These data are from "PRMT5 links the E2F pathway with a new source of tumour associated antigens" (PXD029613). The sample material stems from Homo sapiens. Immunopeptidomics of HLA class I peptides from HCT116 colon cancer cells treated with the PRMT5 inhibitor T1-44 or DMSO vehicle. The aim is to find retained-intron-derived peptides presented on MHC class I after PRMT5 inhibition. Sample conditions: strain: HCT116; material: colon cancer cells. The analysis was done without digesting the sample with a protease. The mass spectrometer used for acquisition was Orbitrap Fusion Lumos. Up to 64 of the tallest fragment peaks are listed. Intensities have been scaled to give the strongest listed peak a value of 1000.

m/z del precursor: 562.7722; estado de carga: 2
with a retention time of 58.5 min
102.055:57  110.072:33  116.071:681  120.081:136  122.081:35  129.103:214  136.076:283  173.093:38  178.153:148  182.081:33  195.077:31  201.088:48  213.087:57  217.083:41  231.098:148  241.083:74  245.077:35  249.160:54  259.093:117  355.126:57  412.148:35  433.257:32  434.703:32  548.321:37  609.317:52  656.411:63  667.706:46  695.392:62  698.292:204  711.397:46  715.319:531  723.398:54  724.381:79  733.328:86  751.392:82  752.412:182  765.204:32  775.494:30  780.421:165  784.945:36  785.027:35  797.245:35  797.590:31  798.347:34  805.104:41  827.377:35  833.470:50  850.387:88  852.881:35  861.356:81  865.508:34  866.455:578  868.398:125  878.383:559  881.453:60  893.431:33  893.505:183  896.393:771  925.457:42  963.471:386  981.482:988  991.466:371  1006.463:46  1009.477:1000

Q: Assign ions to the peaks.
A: [(102.06, "a1"), (116.07, "y1"), (120.08, "Imm-F"), (136.08, "Imm-Y"), (231.10, "a2"), (241.08, "b2-18"), (259.09, "b2"), (355.13, "b3-18"), (412.15, "b4-18"), (433.26, "int(RYI)"), (548.32, "y4"), (695.39, "y5"), (715.32, "b6-18"), (733.33, "b6"), (752.41, "y6"), (866.46, "y7"), (868.40, "a7"), (878.38, "b7-18"), (896.39, "b7"), (981.48, "a8"), (991.47, "b8-18"), (1009.48, "b8")]

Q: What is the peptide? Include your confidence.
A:
1. EENGFRYIP	0.99

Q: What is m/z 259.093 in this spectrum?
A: m/z 259.093 corresponds to b2, i.e. the first 2 residues (EE), charge 1+.

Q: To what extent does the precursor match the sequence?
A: Theoretical m/z 562.7722; mass error 0.0 ppm.